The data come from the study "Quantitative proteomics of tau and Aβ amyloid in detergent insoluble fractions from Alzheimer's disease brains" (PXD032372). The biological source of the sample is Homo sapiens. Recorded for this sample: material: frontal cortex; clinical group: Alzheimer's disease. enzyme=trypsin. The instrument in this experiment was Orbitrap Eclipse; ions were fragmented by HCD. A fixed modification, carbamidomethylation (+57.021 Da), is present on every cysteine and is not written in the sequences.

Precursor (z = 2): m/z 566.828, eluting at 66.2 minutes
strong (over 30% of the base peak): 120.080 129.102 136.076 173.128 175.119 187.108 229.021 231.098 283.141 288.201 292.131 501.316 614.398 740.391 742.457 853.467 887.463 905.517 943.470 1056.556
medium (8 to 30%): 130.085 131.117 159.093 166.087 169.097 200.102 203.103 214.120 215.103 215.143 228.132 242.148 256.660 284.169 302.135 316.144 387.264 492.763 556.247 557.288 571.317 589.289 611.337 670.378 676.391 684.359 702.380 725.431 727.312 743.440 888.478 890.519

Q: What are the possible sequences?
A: GAVYQINVLR
Probability: 99%

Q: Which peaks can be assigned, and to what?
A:
905.517 y7+
742.457 y6+
136.076 imm Y
614.398 y5+
288.201 y2+
175.119 y1+
501.316 y4+
888.478 y7-NH3+
228.132 b3+
725.431 y6-NH3+
387.264 y3+

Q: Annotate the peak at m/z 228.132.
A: Peak m/z 228.132 -> b3+: the first 3 residues (GAV), charge 1+.

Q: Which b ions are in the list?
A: b3.

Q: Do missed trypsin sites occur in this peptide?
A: There are none.

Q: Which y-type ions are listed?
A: y1, y2, y3, y4, y5, y6 and y7.